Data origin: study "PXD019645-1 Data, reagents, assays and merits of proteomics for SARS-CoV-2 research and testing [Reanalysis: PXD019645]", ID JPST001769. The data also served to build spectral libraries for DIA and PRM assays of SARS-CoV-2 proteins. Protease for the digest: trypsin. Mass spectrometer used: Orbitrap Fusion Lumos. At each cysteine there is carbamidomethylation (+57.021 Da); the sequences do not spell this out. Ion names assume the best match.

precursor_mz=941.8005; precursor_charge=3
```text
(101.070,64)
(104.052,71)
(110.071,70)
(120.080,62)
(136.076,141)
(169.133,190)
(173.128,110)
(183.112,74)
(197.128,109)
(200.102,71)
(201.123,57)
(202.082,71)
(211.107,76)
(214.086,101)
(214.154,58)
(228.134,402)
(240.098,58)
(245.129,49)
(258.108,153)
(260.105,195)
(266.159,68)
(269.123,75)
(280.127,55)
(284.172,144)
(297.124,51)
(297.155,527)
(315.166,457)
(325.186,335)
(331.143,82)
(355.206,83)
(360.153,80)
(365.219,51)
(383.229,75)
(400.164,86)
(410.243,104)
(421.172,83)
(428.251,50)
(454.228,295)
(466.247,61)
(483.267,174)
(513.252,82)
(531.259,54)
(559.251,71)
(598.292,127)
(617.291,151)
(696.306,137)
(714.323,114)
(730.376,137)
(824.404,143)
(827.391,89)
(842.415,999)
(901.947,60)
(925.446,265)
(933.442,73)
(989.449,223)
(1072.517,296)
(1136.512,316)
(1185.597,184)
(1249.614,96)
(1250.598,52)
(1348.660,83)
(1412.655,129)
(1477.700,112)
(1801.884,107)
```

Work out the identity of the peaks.
284.172 → y2 +HK
355.206 → y3 +A
483.267 → y4 +Q
598.292 → y5 +D
842.415 → y7 +PF
989.449 → y8 +M(ox)
1136.512 → y9 +F
1249.614 → y10 +L
1412.655 → y11 +Y
933.442 → y15++
228.134 → b2 +LN
315.166 → b3 +S
428.251 → b4 +I
266.159 → y2-H2O
466.247 → y4-NH3
824.404 → y7-H2O
925.446 → y8-CH4SO
1072.517 → y9-CH4SO
1185.597 → y10-CH4SO
1348.660 → y11-CH4SO
1477.700 → y12-CH4SO
1801.884 → y15-CH4SO
211.107 → b2-NH3
297.155 → b3-H2O
410.243 → b4-H2O
169.133 → internal-PV-CO
173.128 → internal-SI-CO
183.112 → internal-SI-H2O
197.128 → internal-PV
200.102 → internal-QA
201.123 → internal-SI
202.082 → internal-NS
240.098 → internal-QE-H2O
245.129 → internal-IM
258.108 → internal-QE
260.105 → internal-MQ
325.186 → internal-PVQ
331.143 → internal-MQA
360.153 → internal-PFD
421.172 → internal-QEY
454.228 → internal-PVQE
559.251 → internal-PFDQA
617.291 → internal-PVQEY
696.306 → internal-PFDQAH
730.376 → internal-PVQEYL
101.070 → immonium Q
104.052 → immonium M
110.071 → immonium H
120.080 → immonium F
136.076 → immonium Y

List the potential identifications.
1) LNSIMQASLPVQEYLFM(ox)PFDQAHK: high, 99%